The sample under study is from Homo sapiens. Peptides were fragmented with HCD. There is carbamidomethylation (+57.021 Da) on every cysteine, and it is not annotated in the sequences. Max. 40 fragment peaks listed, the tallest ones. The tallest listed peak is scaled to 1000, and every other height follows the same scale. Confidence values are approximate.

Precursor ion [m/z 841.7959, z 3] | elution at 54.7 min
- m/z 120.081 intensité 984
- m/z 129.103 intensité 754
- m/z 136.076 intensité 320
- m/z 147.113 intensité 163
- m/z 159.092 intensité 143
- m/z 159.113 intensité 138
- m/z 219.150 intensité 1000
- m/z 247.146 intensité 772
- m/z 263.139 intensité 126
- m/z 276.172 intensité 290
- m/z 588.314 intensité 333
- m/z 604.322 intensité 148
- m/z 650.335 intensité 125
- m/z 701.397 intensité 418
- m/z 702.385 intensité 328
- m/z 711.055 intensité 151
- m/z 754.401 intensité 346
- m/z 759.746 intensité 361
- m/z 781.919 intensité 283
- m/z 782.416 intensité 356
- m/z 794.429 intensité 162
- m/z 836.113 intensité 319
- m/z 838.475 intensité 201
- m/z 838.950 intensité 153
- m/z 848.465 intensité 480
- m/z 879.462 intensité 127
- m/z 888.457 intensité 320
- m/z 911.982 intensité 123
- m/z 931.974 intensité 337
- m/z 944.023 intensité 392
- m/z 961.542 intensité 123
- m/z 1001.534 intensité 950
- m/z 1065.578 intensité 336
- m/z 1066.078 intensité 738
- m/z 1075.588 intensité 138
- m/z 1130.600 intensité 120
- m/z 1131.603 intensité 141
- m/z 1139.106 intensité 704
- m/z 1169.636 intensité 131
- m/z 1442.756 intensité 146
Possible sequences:
1) FVFKDWIRDQLNLFINNNVK (probable, 90%)
Modifications: none; Chemical formula: C119H179N31O30; Calculated monoisotopic mass: 2522.3434 Da; Cleavages seen: 12 of 19; Protein match: Tetraspanin-17 (TSPAN17, Q96FV3); Protein positions: 115-134; Taxon: Homo sapiens
Assignments:
- m/z 120.081 intensité 984 immonium F
- m/z 129.103 intensité 754 y1-H2O
- m/z 136.076 intensité 320 n/a
- m/z 147.113 intensité 163 y1
- m/z 159.092 intensité 143 immonium W
- m/z 159.113 intensité 138 n/a
- m/z 219.150 intensité 1000 a2
- m/z 247.146 intensité 772 b2
- m/z 263.139 intensité 126 n/a
- m/z 276.172 intensité 290 internal FK
- m/z 588.314 intensité 333 y5
- m/z 604.322 intensité 148 b9++
- m/z 650.335 intensité 125 n/a
- m/z 701.397 intensité 418 y6
- m/z 702.385 intensité 328 n/a
- m/z 711.055 intensité 151 n/a
- m/z 754.401 intensité 346 n/a
- m/z 759.746 intensité 361 y18+++
- m/z 781.919 intensité 283 b12++
- m/z 782.416 intensité 356 b12++ isotope
- m/z 794.429 intensité 162 y13++
- m/z 836.113 intensité 319 precursor-NH3+++
- m/z 838.475 intensité 201 n/a
- m/z 838.950 intensité 153 n/a
- m/z 848.465 intensité 480 y7
- m/z 879.462 intensité 127 n/a
- m/z 888.457 intensité 320 n/a
- m/z 911.982 intensité 123 b14++
- m/z 931.974 intensité 337 n/a
- m/z 944.023 intensité 392 y15++
- m/z 961.542 intensité 123 y8
- m/z 1001.534 intensité 950 y16++
- m/z 1065.578 intensité 336 y17++
- m/z 1066.078 intensité 738 y17++ isotope
- m/z 1075.588 intensité 138 y9
- m/z 1130.600 intensité 120 b18-H2O++
- m/z 1131.603 intensité 141 n/a
- m/z 1139.106 intensité 704 y18++
- m/z 1169.636 intensité 131 n/a
- m/z 1442.756 intensité 146 n/a